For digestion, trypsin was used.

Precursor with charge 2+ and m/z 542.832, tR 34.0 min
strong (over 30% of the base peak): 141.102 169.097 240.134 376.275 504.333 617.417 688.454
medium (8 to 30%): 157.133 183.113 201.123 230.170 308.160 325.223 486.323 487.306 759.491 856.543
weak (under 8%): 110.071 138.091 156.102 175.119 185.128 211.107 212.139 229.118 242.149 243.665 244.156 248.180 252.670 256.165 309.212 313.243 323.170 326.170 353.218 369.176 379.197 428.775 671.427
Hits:
1) EVPAAIQK[TMT6plex] (near certain, 99%)
Mods: a TMT 6/10/11-plex tag on K8
Chemical formula: C46[13C]4H86N11[15N]O14
Monoisotopic mass: 1083.6491 Da
Cleavages seen: 6 of 7
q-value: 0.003
Observed mass: 1083.649 Da
Order taken from the database: E1-V2
Peak labels: y1 (376.275), y2 (504.333), y3 (617.417), y4 (688.454), y5 (759.491), y6 (856.543), y6²⁺ (428.775), b2 (229.118), b3 (326.170), y2-H2O (486.323), y2-NH3 (487.306), y4-NH3 (671.427), b2-H2O (211.107), b3-H2O (308.160), b4-H2O (379.197), a2 (201.123), internal PA-CO (141.102), internal AI-CO (157.133), internal PA (169.097), internal AI (185.128), internal PAA (240.134), internal IQ (242.149), internal AAI (256.165), internal PAAI (353.218), intact tag (230.170)